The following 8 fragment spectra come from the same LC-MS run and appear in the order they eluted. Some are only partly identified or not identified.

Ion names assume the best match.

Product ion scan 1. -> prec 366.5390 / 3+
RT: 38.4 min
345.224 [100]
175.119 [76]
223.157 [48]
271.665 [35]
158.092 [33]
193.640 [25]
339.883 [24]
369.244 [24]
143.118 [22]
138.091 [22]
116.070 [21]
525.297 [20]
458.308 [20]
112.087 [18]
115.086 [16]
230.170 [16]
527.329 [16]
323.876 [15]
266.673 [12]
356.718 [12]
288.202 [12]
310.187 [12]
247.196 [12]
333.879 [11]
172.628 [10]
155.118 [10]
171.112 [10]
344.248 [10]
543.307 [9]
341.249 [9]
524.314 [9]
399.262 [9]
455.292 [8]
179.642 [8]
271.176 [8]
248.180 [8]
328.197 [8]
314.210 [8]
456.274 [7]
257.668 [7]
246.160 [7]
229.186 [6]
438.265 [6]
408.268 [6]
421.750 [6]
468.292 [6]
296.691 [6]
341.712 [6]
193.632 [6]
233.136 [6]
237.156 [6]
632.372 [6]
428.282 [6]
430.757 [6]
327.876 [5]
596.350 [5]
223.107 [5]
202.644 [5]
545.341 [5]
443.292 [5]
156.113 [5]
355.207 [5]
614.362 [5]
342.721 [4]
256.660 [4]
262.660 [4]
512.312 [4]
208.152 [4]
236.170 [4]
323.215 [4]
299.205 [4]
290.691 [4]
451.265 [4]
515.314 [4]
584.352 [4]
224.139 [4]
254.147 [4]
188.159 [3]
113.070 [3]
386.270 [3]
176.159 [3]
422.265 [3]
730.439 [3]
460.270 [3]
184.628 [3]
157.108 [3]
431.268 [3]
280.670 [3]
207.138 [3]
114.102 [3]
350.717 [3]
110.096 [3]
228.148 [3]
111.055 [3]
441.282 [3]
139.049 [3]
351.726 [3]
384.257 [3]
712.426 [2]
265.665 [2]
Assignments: y1 175.119; y2 288.202; y3 345.224; y4 458.308; b1 386.270; b1²⁺ 193.640; b2²⁺ 237.156; y1-H2O 157.108; y1-NH3 158.092; y2-NH3 271.176; y3-NH3 328.197; y4-NH3 441.282; y5-H3PO4 527.329; y6-H3PO4 614.362; b2-H2O 455.292; b2-NH3 456.274; b2-H2O²⁺ 228.148; b3-H3PO4²⁺ 271.665; b5-H3PO4 712.426; b5-H3PO4²⁺ 356.718; parent-H3PO4³⁺ 333.879; imm. R-NH3 112.087; intact tag 230.170
Peptide call: (tmt)-RSS(ph)IGLR - 65%; (tmt)-RS(ph)SIGLR - 30%
Source protein: Cell division cycle-associated 7-like protein (CDCA7L, Q96GN5)

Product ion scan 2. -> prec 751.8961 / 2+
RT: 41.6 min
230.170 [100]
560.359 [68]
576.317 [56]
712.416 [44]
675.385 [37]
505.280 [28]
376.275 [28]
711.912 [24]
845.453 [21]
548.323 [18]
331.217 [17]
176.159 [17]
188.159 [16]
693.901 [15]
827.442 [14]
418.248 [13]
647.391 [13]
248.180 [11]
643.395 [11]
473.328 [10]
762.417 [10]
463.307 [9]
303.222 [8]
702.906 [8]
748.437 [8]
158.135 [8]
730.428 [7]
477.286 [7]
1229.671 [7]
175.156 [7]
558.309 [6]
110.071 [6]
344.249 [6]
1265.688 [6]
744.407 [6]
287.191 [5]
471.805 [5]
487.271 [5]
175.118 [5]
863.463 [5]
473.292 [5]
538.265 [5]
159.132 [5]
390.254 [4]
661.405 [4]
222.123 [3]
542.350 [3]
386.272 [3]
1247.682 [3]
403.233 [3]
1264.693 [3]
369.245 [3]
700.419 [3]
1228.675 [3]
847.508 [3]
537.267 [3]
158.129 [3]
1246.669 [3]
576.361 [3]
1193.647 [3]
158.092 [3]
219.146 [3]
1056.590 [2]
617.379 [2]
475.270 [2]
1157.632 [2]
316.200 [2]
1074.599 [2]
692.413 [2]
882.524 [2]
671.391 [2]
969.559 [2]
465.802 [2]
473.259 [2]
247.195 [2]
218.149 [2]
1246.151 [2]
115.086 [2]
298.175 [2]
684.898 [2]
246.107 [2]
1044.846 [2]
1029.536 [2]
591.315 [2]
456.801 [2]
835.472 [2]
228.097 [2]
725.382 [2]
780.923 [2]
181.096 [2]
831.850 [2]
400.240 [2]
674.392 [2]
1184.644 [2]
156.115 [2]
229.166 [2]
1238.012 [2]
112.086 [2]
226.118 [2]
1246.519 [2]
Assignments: y1 376.275; y2 463.307; y3 560.359; b1 331.217; b2 418.248; b3 505.280; b4 576.317; b5 675.385; b6 762.417; y3-H2O 542.350; y4-H3PO4 643.395; y5-H3PO4 730.428; y9-H3PO4 1074.599; b2-H2O 400.240; b3-H2O 487.271; b4-H2O 558.309; b6-H2O 744.407; b7-H3PO4 845.453; b9-H3PO4 1029.536; a1 303.222; a2 390.254; a3 477.286; a4 548.323; a5 647.391; parent-H3PO4²⁺ 702.906; int(SSA-H2O) 228.097; int(SSA) 246.107; intact tag 230.170
Peptide call: (tmt)-TSSAVST(ph)PSK(tmt) - 95%
PTMs: a TMT 6/10/11-plex tag on the N-terminus, phosphorylation on T7 and a TMT 6/10/11-plex tag on K10 | Calculated monoisotopic mass: 1501.7795 Da | Backbone bonds with an ion: 9 of 9 | Source protein: RNA-binding protein 27 (RBM27, Q9P2N5)

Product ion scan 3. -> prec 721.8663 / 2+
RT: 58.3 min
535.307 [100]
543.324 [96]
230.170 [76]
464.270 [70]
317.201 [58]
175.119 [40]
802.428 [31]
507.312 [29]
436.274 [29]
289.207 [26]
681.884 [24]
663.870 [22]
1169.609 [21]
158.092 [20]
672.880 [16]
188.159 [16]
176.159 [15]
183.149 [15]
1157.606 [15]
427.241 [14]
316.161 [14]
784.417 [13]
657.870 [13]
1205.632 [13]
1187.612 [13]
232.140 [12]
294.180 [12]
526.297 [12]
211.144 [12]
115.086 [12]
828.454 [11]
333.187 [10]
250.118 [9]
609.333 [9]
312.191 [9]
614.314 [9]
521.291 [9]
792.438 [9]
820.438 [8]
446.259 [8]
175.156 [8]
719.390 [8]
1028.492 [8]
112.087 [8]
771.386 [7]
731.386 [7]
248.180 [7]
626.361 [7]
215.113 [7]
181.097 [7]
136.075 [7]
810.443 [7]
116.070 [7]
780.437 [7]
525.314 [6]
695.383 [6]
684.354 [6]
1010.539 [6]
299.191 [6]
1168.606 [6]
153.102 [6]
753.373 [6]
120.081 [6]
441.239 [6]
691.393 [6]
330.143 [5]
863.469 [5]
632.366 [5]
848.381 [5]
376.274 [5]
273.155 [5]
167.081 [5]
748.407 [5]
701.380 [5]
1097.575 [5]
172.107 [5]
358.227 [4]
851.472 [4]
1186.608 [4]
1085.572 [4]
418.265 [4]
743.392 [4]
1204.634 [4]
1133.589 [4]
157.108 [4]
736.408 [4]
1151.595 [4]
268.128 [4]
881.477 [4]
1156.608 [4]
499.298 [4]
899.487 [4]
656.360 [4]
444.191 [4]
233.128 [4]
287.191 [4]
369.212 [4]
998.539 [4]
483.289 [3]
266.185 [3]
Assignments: y1 175.119; y2 232.140; y3 333.187; y5 543.324; b1 317.201; b2 464.270; b3 535.307; b5 719.390; y1-H2O 157.108; y1-NH3 158.092; y2-NH3 215.113; y3-NH3 316.161; y5-H2O 525.314; y5-NH3 526.297; y6-H3PO4 626.361; y8-H3PO4 810.443; y9-H3PO4 881.477; b2-H2O 446.259; b5-H2O 701.380; b6-H3PO4 802.428; b7-H3PO4 899.487; a1 289.207; a2 436.274; a3 507.312; a5 691.393; parent-H3PO4²⁺ 672.880; int(PL-CO) 183.149; int(PL) 211.144; int(PLT-H2O) 294.180; int(PLT) 312.191; int(PLTG) 369.212; imm. R-NH3 112.087; imm. F 120.081; intact tag 230.170
Peptide call: (tmt)-SFAPST(ph)PLTGR - 98%
PTMs: a TMT 6/10/11-plex tag on the N-terminus and phosphorylation on T6 | Calculated monoisotopic mass: 1441.7169 Da | Backbone bonds with an ion: 8 of 10 | Source protein: Retinoblastoma-like protein 1 (RBL1, P28749)

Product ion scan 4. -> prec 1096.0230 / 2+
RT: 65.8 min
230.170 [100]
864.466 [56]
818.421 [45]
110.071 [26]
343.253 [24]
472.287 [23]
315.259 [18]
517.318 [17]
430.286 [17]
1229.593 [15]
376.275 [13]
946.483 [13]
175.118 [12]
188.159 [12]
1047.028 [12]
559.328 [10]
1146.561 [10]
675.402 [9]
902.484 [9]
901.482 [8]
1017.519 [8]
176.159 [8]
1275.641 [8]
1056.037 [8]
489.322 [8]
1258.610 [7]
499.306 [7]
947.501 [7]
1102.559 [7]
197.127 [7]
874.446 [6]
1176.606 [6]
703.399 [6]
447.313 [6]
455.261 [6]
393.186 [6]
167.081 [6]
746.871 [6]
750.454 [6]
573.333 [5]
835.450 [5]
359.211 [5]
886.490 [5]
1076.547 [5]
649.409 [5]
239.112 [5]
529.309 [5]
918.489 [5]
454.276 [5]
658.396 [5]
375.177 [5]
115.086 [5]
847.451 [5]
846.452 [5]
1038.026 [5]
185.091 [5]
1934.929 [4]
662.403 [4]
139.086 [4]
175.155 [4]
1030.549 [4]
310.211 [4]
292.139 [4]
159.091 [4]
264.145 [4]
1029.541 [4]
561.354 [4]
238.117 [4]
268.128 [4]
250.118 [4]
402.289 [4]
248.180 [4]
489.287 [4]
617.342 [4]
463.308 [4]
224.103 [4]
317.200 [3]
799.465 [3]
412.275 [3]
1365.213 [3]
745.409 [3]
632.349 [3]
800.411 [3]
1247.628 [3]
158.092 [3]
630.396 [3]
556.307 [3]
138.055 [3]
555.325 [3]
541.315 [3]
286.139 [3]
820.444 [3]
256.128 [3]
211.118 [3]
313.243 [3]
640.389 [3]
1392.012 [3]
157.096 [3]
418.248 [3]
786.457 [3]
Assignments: y1 175.118; y4 472.287; y5 573.333; y8 864.466; b1 343.253; b2 430.286; b3 517.318; b4 703.399; b5 818.421; b6 946.483; b7 1017.519; b8 1146.561; y1-NH3 158.092; y4-H2O 454.276; y4-NH3 455.261; y5-H2O 555.325; y5-NH3 556.307; y8-H2O 846.452; y9-H3PO4 947.501; y10-H3PO4 1076.547; y12-H3PO4 1275.641; b2-H2O 412.275; b3-H2O 499.306; b5-H2O 800.411; b9-H3PO4 1229.593; a1 315.259; a2 402.289; a3 489.322; a4 675.402; a6 918.489; parent-H3PO4²⁺ 1047.028; int(PS-CO) 157.096; int(PS-H2O) 167.081; int(PS) 185.091; int(HT-CO) 211.118; int(HT) 239.112; int(TPS-H2O) 268.128; int(TPS) 286.139; int(PGH) 292.139; int(PGHT) 393.186; imm. H 110.071; imm. W 159.091; intact tag 230.170; y8-H2O M+1 847.451
Peptide call: (tmt)-LSSWDQAET(ph)PGHTPSLR - 99%
PTMs: a TMT 6/10/11-plex tag on the N-terminus and phosphorylation on T9 | Calculated monoisotopic mass: 2190.0310 Da | Backbone bonds with an ion: 12 of 16 | Source protein: Splicing factor 3B subunit 1 (SF3B1, O75533)

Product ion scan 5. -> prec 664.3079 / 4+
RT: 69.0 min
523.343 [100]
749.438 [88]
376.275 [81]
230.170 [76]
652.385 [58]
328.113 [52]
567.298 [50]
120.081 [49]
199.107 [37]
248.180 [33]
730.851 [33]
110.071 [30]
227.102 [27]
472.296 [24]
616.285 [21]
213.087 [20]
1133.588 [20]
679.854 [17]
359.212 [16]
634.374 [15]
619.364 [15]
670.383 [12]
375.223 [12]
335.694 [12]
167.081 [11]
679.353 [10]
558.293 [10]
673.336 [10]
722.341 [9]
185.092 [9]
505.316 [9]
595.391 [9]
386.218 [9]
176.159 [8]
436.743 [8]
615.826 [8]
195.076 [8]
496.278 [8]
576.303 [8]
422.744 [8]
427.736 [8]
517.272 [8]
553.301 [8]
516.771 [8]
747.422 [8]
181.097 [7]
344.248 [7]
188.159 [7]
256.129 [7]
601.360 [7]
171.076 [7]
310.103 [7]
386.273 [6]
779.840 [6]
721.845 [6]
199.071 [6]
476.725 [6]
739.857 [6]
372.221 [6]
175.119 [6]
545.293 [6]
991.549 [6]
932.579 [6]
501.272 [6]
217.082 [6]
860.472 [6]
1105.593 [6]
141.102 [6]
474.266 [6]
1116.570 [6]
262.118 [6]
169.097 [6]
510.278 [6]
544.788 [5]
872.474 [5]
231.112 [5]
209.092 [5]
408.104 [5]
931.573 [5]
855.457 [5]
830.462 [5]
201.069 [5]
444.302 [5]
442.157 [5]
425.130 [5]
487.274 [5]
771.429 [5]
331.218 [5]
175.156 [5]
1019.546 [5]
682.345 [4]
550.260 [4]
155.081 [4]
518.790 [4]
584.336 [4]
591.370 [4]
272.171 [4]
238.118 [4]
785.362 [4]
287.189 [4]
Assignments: y1 376.275; y2 523.343; y3 652.385; y4 749.438; y4²⁺ 375.223; b1 386.273; b3 601.360; b8²⁺ 616.285; b11²⁺ 779.840; y3-H2O 634.374; y5-H2O 860.472; b3-NH3 584.336; b4-H3PO4 670.383; b4-H3PO4²⁺ 335.694; b5-H3PO4 771.429; b5-H3PO4²⁺ 386.218; b6-H3PO4 872.474; b6-H3PO4²⁺ 436.743; b6-H2O²⁺ 476.725; b7-H3PO4 1019.546; b7-H3PO4²⁺ 510.278; b7-H2O²⁺ 550.260; b8-H3PO4 1133.588; b8-H3PO4²⁺ 567.298; b9-H3PO4²⁺ 615.826; b10-H3PO4²⁺ 673.336; b11-H3PO4²⁺ 730.851; int(PD-CO) 185.092; int(SE-H2O) 199.071; int(EP-CO) 199.107; int(EP-H2O) 209.092; int(PD) 213.087; int(SE) 217.082; int(EP) 227.102; int(FN) 262.118; int(PDD) 328.113; int(NPDD) 442.157; imm. F 120.081; intact tag 230.170
Peptide call: (tmt)-RSQS(ph)TTFNPDDMSEPEFK(tmt) - 90%; (tmt)-RSQST(ph)TFNPDDMSEPEFK(tmt) - 5%
PTMs: a TMT 6/10/11-plex tag on the N-terminus, phosphorylation on S4 and a TMT 6/10/11-plex tag on K18 | Calculated monoisotopic mass: 2653.2137 Da | Backbone bonds with an ion: 8 of 17 | Source protein: Liprin-beta-1 (PPFIBP1, Q86W92)

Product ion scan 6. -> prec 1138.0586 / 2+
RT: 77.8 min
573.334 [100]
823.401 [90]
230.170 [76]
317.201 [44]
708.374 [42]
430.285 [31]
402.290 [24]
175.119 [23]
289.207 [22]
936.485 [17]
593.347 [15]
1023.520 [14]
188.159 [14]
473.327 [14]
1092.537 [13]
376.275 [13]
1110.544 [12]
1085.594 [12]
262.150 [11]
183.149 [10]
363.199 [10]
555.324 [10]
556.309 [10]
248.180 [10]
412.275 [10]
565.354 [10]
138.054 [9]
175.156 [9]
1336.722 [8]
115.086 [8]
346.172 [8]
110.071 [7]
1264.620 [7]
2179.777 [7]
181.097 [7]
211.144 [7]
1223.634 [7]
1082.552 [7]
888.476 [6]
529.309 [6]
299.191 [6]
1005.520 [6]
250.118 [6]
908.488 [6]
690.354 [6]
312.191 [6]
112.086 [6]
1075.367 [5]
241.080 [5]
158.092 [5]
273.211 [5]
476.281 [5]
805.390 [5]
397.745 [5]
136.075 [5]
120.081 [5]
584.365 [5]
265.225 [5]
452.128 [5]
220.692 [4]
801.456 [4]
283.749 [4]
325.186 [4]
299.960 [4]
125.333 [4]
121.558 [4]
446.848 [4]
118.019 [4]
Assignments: y1 175.119; y2 262.150; y3 363.199; y4 476.281; y5 573.334; b1 317.201; b2 430.285; b3 593.347; b4 708.374; b5 823.401; b6 936.485; b7 1023.520; b8 1110.544; b10 1264.620; y1-NH3 158.092; y3-NH3 346.172; y5-H2O 555.324; y5-NH3 556.309; b2-H2O 412.275; b5-H2O 805.390; b8-H2O 1092.537; a1 289.207; a2 402.290; a3 565.354; a6 908.488; a8 1082.552; int(PL-CO) 183.149; int(PL) 211.144; int(PLT) 312.191; int(PGLG) 325.186; imm. R-NH3 112.086; imm. Y 136.075; intact tag 230.170
Peptide call: (tmt)-SIYDDISSPGLGST(ph)PLTSR - 70%; (tmt)-SIYDDISSPGLGS(ph)TPLTSR - 15%; (tmt)-SIYDDISS(ph)PGLGSTPLTSR - 10%
Source protein: Nucleoporin NUP35 (NUP35, Q8NFH5)

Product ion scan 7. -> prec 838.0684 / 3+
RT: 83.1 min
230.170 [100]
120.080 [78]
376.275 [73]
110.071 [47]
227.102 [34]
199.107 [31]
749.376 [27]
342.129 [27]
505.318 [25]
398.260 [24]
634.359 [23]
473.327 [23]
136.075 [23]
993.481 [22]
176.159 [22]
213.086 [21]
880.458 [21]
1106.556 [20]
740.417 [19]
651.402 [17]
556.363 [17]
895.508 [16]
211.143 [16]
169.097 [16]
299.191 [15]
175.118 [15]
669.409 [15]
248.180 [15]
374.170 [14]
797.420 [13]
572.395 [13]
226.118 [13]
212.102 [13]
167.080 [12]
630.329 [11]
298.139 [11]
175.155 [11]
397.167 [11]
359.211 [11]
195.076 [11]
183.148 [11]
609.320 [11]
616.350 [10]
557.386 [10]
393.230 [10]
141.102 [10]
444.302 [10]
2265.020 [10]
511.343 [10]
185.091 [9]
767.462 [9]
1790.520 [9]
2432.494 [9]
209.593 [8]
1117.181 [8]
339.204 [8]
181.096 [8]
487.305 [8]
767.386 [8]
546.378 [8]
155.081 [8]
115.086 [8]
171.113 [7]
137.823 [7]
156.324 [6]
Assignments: y1 376.275; y2 505.318; y3 634.359; y4 797.420; b1 397.167; b3 609.320; b5 767.386; b7 993.481; y2-H2O 487.305; y3-H2O 616.350; b2-H3PO4 398.260; b3-H3PO4 511.343; b5-H3PO4 669.409; b5-H2O 749.376; b7-H3PO4 895.508; int(APE) 298.139; int(PEF) 374.170; imm. F 120.080; imm. Y 136.075; intact tag 230.170
Peptide call: (tmt)-S(ph)VIGTPEFM(ox)APEMYEEK(tmt) - 55%; (tmt)-S(ph)VIGTPEFMAPEM(ox)YEEK(tmt) - 40%

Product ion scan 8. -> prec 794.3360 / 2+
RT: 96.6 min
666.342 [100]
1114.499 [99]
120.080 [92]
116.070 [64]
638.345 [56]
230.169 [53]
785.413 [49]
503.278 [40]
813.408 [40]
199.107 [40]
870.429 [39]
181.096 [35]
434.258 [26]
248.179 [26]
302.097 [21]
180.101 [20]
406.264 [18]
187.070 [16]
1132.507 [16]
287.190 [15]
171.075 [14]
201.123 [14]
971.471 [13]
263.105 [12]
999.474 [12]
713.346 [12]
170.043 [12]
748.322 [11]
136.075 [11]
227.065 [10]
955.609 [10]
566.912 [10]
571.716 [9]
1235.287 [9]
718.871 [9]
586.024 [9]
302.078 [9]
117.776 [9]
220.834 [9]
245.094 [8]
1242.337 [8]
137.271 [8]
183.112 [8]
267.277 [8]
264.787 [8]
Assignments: y1 116.070; y2 263.105; b1 287.190; b2 434.258; y2-CH4SO 199.107; y2-H2O 245.094; b3-H3PO4 503.278; b4-H3PO4 666.342; b5-H3PO4 813.408; b6-H3PO4 870.429; b7-H3PO4 999.474; b8-H3PO4 1114.499; a2 406.264; int(GE) 187.070; int(GED) 302.097; imm. F 120.080; imm. Y 136.075; intact tag 230.169
Peptide call: (tmt)-GFS(ph)YFGEDLM(ox)P - 99%
PTMs: a TMT 6/10/11-plex tag on the N-terminus, phosphorylation on S3 and oxidation on M10 | Calculated monoisotopic mass: 1586.6567 Da | Backbone bonds with an ion: 4 of 10 | Source protein: Protein kinase C epsilon type (PRKCE, Q02156)

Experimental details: organism=Homo sapiens. Experimental condition: strain: KKU-100; material: biliary tract cancer cells; extract: IMAC phosphopeptide enrichment. Protease used: trypsin. The instrument in this experiment was Q Exactive.